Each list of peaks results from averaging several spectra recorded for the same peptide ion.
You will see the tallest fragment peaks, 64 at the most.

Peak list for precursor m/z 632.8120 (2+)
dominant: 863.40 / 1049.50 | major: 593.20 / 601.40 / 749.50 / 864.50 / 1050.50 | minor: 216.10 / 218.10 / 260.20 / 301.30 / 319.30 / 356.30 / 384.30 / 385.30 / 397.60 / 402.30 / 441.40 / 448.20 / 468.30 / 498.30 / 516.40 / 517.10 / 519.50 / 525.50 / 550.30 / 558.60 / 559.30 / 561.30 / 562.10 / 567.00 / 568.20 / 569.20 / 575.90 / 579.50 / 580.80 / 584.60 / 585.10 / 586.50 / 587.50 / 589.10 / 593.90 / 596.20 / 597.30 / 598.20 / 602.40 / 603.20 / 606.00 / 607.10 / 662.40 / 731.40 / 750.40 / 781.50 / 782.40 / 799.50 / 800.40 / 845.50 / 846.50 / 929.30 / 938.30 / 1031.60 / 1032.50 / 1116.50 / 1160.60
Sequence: NTWNSTLETAK [firm]
Modifications: none; Chemical formula: C54H85N15O20; Calculated monoisotopic mass: 1263.6095 Da; Explained intensity: 52%; Bonds covered: 9 of 10; Source protein: Ubiquitin carboxyl-terminal hydrolase 2 (uch2, Q9UUB6); Residues: 281-291; Taxon: Schizosaccharomyces pombe
Peak identities:
216.10  b2
218.10  y2
319.30  y3
402.30  b3
448.20  y4
498.30  b4-H2O
516.40  y9-H2O²⁺ or b4
525.50  y9²⁺
561.30  y5
575.90  y10²⁺
662.40  y6
731.40  y7-H2O
749.50  y7
750.40  y7 iso1
799.50  b7-H2O
800.40  b7-NH3
863.40  y8
864.50  y8 iso1
1032.50  y9-NH3
1049.50  y9
1050.50  y9 iso1

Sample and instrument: Organism of origin: Schizosaccharomyces pombe. Tandem mass spectra were obtained by CID. MS2 resolution: low (0.5 m/z tolerance).